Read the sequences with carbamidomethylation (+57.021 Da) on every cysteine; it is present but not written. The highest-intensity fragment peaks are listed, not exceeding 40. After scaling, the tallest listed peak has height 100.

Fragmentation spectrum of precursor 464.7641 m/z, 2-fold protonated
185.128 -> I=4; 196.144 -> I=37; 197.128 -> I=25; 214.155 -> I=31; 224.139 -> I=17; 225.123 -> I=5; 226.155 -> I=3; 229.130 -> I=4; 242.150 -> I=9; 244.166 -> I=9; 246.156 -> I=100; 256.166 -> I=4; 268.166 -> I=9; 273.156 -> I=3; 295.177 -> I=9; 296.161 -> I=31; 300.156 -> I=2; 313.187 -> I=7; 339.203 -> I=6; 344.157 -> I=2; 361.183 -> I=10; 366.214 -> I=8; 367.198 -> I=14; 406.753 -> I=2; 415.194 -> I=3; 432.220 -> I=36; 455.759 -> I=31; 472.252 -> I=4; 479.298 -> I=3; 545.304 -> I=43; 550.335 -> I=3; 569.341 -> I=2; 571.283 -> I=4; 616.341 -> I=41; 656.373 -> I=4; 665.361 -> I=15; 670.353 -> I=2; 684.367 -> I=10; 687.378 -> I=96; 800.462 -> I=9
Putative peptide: QLAALADAR - firm
Modifications: none; Elemental formula: C39H69N13O13; Precursor mass error: -0.1 ppm; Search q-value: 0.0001; Protein match: Uncharacterized protein (CTHT_0023460, G0S4T5); Residues: 107-115; Measured neutral mass: 927.514 Da; Stretches of unproven order: A8-R9
Fragment assignments:
185.128  int(LA)
214.155  a2
224.139  b2-H2O
225.123  b2-NH3
229.130  y2-NH3
242.150  b2
246.156  y2
256.166  int(LAA)
273.156  y5(2+)
295.177  b3-H2O
296.161  b3-NH3
300.156  int(LAD)
313.187  b3
344.157  y3-NH3
361.183  y3
366.214  b4-H2O
367.198  b4-NH3
415.194  y4-NH3
432.220  y4
455.759  precursor-H2O(2+)
479.298  b5-H2O
545.304  y5
550.335  b6-H2O
616.341  y6
665.361  b7-H2O
670.353  y7-NH3
687.378  y7
800.462  y8

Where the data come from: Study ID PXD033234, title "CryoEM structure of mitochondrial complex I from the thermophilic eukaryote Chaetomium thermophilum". Biological source: Thermochaetoides thermophila. The sample: material: purified mitochondrial complex I. Proteins were proteolysed with trypsin. Setup: Orbitrap Fusion Lumos, HCD.